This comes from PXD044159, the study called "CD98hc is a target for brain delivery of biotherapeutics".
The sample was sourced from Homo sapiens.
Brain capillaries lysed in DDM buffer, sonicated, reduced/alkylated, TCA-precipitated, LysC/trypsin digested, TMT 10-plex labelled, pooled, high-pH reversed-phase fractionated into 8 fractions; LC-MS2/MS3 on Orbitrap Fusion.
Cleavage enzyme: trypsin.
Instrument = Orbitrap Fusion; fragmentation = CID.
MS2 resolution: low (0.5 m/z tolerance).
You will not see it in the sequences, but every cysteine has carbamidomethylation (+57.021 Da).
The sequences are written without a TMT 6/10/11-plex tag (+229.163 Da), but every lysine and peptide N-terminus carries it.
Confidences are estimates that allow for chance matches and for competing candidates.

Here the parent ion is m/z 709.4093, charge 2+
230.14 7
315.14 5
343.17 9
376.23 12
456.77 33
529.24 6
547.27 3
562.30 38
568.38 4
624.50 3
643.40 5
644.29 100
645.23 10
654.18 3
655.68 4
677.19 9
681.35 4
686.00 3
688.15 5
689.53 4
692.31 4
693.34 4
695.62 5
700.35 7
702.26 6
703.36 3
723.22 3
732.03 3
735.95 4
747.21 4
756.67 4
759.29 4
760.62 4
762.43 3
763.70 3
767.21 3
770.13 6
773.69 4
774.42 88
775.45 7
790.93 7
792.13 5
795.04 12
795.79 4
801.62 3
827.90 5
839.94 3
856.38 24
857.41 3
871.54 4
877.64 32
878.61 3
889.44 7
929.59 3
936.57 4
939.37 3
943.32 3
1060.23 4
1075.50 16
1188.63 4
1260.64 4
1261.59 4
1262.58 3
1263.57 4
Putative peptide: IWDPDSVK
Posterior probability: 99%
Alternative assignments: -
Chemical formula: C60[13C]8H106N12[15N]2O18 | Monoisotopic mass: 1416.8019 Da | Bond coverage: 7 of 7 | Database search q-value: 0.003 | Protein: Dihydropyrimidinase-related protein 2 (DPYSL2, Q16555) | Taxon: Homo sapiens | Peptide ends: one end was not made by the enzyme | Order taken from the database: none
Peak annotations: 376.23 y1 | 562.30 y3 | 677.19 y4 | 774.42 y5 | 889.44 y6 | 1075.50 y7 | 343.17 b1 | 529.24 b2 | 644.29 b3 | 856.38 b5 | 943.32 b6 | 315.14 a1 | 700.35 precursor-H2O++ | 645.23 b3 isotope | 775.45 y5 isotope | 857.41 b5 isotope